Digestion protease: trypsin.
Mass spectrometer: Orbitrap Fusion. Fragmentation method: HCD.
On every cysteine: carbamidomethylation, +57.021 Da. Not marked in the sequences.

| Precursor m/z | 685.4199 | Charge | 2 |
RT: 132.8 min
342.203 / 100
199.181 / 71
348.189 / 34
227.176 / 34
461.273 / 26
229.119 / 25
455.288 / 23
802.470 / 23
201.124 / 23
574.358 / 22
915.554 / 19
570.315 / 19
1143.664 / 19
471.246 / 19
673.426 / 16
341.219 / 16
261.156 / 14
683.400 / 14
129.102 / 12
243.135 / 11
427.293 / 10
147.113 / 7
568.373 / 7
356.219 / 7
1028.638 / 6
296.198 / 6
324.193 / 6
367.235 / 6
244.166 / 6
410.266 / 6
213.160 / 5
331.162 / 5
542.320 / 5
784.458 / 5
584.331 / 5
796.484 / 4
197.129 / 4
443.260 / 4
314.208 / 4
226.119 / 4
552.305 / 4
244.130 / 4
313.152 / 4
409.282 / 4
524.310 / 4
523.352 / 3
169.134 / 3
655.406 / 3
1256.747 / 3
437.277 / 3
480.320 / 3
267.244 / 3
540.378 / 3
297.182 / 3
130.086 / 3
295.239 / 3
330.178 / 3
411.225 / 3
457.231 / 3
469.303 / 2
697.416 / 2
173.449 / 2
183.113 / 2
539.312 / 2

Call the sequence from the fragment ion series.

The neutral mass calculated from the precursor m/z 685.4199 and charge 2+ is 1368.825 Da.

Stepping through the y ions from the C-terminus, beginning from water plus a proton (19.018):
y1 147.113: +128.095 = K
y2 261.156: +114.043 = N
y3 348.189: +87.033 = S
y4 461.273: +113.084 = L/I
y5 574.358: +113.085 = L/I
y6 673.426: +99.068 = V
y7 802.470: +129.044 = E
y8 915.554: +113.084 = L/I
y9 1028.638: +113.084 = L/I
y10 1143.664: +115.026 = D
y11 1256.747: +113.083 = L/I
From: last y ion; to: whole peptide (MH+); difference: 113.09 = L/I

Start at 1.007 (a proton) and follow the b series from the N-terminus:
b2 227.176: +226.169 = a mass that would fit L/I + L/I
b3 342.203: +115.027 = D
b4 455.288: +113.085 = L/I
b5 568.373: +113.085 = L/I
b6 697.416: +129.043 = E
b7 796.484: +99.068 = V

LLDLLEVLLSNK matches; calculated mass 1368.823 Da. The masses do not tell L from I, so that choice is not read from the ladders.

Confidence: near certain, 99%
Explained peaks: 147.113 [y1] | 261.156 [y2] | 348.189 [y3] | 461.273 [y4] | 574.358 [y5] | 673.426 [y6] | 802.470 [y7] | 915.554 [y8] | 1028.638 [y9] | 1143.664 [y10] | 1256.747 [y11] | 227.176 [b2] | 342.203 [b3] | 455.288 [b4] | 568.373 [b5] | 697.416 [b6] | 796.484 [b7] | 129.102 [y1-H2O] | 130.086 [y1-NH3] | 244.130 [y2-NH3] | 330.178 [y3-H2O] | 331.162 [y3-NH3] | 443.260 [y4-H2O] | 784.458 [y7-H2O] | 324.193 [b3-H2O] | 437.277 [b4-H2O] | 199.181 [a2] | 314.208 [a3] | 427.293 [a4] | 540.378 [a5] | 183.113 [LS-H2O internal] | 201.124 [LS internal] | 213.160 [VL internal] | 229.119 [LD internal] | 243.135 [LE internal] | 356.219 [LLE internal] | 471.246 [DLLE internal]